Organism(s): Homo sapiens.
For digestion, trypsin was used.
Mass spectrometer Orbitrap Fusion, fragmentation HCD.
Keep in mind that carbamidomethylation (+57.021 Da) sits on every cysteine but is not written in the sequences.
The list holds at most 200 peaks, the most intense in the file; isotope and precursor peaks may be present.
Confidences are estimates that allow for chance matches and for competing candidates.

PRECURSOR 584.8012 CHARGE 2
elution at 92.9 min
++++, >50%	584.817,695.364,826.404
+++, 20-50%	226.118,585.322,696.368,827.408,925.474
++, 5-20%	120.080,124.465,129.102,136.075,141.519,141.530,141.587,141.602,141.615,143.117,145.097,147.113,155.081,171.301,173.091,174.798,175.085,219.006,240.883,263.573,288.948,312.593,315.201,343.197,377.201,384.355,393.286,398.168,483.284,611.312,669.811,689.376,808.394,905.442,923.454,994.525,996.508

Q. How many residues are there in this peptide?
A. The peptide is 11 residues long.

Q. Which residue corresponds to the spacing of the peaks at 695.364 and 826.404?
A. Gap: 131.040 | Match: methionine (M) | Residue mass: 131.040

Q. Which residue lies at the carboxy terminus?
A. That is lysine (K).

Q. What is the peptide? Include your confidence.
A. ATAVMPDGQFK[Label:2H(4)] [0.99]

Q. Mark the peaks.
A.
- immonium F, 120.08
- a2, 145.10
- b2-H2O, 155.08
- b2, 173.09
- b3-H2O, 226.12
- a4, 315.20
- b4, 343.20
- internal PDGQ, 398.17
- y4, 483.28
- y6, 695.36
- y6 isotope, 696.37
- y7-H2O, 808.39
- y7, 826.40
- y7 isotope, 827.41
- y8, 925.47
- y9, 996.51

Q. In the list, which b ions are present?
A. b2 and b4.

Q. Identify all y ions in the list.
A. y4, y6, y7, y8 and y9.